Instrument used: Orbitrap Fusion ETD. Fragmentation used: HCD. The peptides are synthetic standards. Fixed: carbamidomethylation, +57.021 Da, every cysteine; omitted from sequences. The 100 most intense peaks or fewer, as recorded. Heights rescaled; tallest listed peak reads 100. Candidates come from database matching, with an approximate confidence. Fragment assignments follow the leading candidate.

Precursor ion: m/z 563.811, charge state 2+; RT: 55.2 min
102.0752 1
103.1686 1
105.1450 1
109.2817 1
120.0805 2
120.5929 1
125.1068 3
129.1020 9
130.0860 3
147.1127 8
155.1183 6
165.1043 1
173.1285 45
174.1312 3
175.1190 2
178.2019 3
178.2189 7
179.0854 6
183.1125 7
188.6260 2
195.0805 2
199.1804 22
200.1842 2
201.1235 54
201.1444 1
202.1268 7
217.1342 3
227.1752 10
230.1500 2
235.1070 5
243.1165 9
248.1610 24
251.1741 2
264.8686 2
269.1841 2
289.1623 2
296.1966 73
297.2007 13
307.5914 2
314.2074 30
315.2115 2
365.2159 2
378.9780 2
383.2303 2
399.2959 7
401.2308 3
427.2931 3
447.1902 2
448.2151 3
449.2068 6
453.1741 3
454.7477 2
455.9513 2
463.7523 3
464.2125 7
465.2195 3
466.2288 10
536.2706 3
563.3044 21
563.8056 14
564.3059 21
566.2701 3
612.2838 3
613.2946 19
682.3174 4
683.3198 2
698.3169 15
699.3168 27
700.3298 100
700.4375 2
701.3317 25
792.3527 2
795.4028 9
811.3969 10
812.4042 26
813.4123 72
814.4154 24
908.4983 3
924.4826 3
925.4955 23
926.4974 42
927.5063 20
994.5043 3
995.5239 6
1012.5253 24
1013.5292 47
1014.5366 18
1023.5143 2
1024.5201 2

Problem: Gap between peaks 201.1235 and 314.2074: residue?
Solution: Gap: 113.0839 | Match: leucine or isoleucine (L/I) | Residue mass: 113.0841

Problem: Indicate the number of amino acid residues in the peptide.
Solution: 9 residues.

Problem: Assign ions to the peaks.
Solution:
- imm. F, 120.0805
- y1-H2O, 129.1020
- y1-NH3, 130.0860
- y1, 147.1127
- a2, 173.1285
- a2 13C, 174.1312
- b2-H2O, 183.1125
- internal-LL-CO, 199.1804
- internal-LL-CO 13C, 200.1842
- b2, 201.1235
- b2 13C, 202.1268
- internal-LL, 227.1752
- y2-H2O, 230.1500
- internal-SF, 235.1070
- y2, 248.1610
- b3-H2O, 296.1966
- b3-H2O 13C, 297.2007
- b3, 314.2074
- b3 13C, 315.2115
- a4, 399.2959
- b4, 427.2931
- y3-H2O, 448.2151
- y3-NH3, 449.2068
- internal-SFW(diox), 453.1741
- y7-H2O^2, 454.7477
- y7^2, 463.7523
- y3, 466.2288
- p^2, 563.8056
- y4, 613.2946
- y5-H2O, 682.3174
- y5-H2O 13C, 683.3198
- y5, 700.3298
- y5 13C, 701.3317
- y6-H2O, 795.4028
- y6, 813.4123
- y6 13C, 814.4154
- y7, 926.4974
- y7 13C, 927.5063
- y8-H2O, 995.5239
- y8, 1013.5292
- y8 13C, 1014.5366

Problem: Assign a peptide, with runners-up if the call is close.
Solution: LSLLSFW(diox)TK
Est. probability: 0.90
Other possibilities: none found

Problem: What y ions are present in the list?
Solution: y1, y2, y3, y4, y5, y6, y7 and y8.